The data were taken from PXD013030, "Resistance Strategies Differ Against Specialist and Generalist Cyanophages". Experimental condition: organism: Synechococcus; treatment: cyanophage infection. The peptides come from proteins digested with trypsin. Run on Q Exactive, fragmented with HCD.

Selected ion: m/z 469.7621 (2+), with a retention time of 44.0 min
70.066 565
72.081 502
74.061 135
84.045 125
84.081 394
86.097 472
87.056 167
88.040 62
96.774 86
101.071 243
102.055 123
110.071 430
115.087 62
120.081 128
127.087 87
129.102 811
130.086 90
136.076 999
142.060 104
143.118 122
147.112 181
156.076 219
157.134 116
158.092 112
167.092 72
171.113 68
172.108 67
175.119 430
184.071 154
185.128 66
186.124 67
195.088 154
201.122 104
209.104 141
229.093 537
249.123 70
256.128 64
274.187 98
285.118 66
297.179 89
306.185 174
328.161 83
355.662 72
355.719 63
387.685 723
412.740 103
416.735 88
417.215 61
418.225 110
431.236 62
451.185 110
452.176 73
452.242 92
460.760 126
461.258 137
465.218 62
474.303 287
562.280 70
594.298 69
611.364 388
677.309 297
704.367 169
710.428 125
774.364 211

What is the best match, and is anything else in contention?
[+57.0215]-GNVHTVVR
ID confidence: 85%
Competing matches: something unlisted (15%)

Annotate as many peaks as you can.
72.08 imm V | 74.06 imm T | 87.06 a1 | 110.07 imm H | 158.09 y1-NH3 | 175.12 y1 | 229.09 b2 | 274.19 y2 | 297.18 y5-H2O(2+) | 306.19 y5(2+) | 328.16 b3 | 355.72 y6(2+) | 412.74 y7(2+) | 460.76 prec-H2O(2+) | 461.26 prec-H2O(2+) 13C | 465.22 b4 | 474.30 y4 | 611.36 y5 | 710.43 y6